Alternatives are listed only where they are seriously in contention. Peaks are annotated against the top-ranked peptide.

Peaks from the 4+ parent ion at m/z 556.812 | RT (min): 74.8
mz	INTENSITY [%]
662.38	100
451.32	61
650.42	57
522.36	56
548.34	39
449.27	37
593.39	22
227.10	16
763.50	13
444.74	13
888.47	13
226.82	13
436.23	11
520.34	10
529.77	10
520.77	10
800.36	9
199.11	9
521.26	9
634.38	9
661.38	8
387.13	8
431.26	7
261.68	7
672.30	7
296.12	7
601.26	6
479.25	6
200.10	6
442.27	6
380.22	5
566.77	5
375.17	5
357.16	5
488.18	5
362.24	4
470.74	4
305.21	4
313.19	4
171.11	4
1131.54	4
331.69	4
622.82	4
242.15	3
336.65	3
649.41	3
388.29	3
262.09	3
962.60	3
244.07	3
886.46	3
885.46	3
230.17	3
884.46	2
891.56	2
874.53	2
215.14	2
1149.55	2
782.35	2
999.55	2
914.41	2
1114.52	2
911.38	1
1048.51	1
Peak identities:
451.32  y1 +K[TMTpro]
522.36  y2 +A
261.68  y2^2
593.39  y3 +A
650.42  y4 +G
763.50  y5 +L
891.56  y6 +Q
962.60  y7 +A
362.24  b1 +[TMTpro]-G
449.27  b2 +S
548.34  b3 +V
662.38  b4 +N
888.47  b6 +PE
1048.51  b7 +C[Carbamidomethyl]
1149.55  b8 +T
874.53  y6-NH3
431.26  b2-H2O
1131.54  b8-H2O
520.34  a3
634.38  a4
171.11  int(LG)
199.11  int(PE-CO)
200.10  int(AQ)
215.14  int(TL)
227.10  int(PE)
242.15  int(QL)
244.07  int(C[Carbamidomethyl]T-H2O)
262.09  int(C[Carbamidomethyl]T)
313.19  int(LAQ)
357.16  int(C[Carbamidomethyl]TL-H2O)
375.17  int(C[Carbamidomethyl]TL)
387.13  int(PEC[Carbamidomethyl])
488.18  int(PEC[Carbamidomethyl]T)
601.26  int(PEC[Carbamidomethyl]TL)
672.30  int(PEC[Carbamidomethyl]TLA)
305.21  intact tag
Matches:
- [TMTpro]-GSVNPEC[Carbamidomethyl]TLAQLGAAK[TMTpro] (99%)
Chemical formula: C83[13C]14H164N22[15N]4O30S
Calculated monoisotopic mass: 2223.2178 Da
Explained intensity: 78%
Neutral mass: 2223.219 Da
Residues the ladder does not order: P5-E6

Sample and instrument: The peptides come from proteins digested with trypsin. Note that the instrument was Orbitrap Fusion Lumos.